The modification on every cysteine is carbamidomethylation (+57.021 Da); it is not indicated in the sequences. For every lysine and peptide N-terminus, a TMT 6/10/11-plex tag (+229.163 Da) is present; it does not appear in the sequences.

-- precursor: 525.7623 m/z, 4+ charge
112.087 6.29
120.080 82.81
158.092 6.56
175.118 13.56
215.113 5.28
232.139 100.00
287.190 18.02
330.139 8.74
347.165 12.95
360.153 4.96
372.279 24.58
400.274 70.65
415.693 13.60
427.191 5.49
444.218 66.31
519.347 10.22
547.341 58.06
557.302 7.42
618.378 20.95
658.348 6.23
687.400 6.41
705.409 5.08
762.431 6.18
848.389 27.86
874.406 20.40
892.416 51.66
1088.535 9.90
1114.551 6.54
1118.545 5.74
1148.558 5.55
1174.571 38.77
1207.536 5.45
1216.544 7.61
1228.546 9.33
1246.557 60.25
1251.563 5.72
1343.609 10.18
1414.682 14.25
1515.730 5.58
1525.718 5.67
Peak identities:
175.118,y1
232.139,y2
347.165,y3
444.218,y4
557.302,y5
658.348,y6
1251.563,y11
287.190,b1
400.274,b2
547.341,b3
618.378,b4
705.409,b5
762.431,b6
1246.557,b10
1343.609,b11
158.092,y1-NH3
215.113,y2-NH3
330.139,y3-NH3
427.191,y4-NH3
687.400,b5-H2O
1228.546,b10-H2O
1525.718,b13-H2O
372.279,a2
519.347,a3
112.087,imm R-NH3
120.080,imm F
Proposed sequence: GIFASGSPFDPVTLPDGR + a calcium ion in place of two protons (+37.947 Da) (site open) (90%)
Protein match: Malic enzyme (NEMVEDRAFT_v1g173675, A7SRZ0); Position in protein: 430-447; Taxon: Nematostella vectensis; Precursor neutral mass: 2099.020 Da

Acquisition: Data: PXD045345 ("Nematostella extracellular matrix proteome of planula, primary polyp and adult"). The sample material stems from Nematostella vectensis. Proteolysis was carried out with trypsin. Recorded on Q Exactive.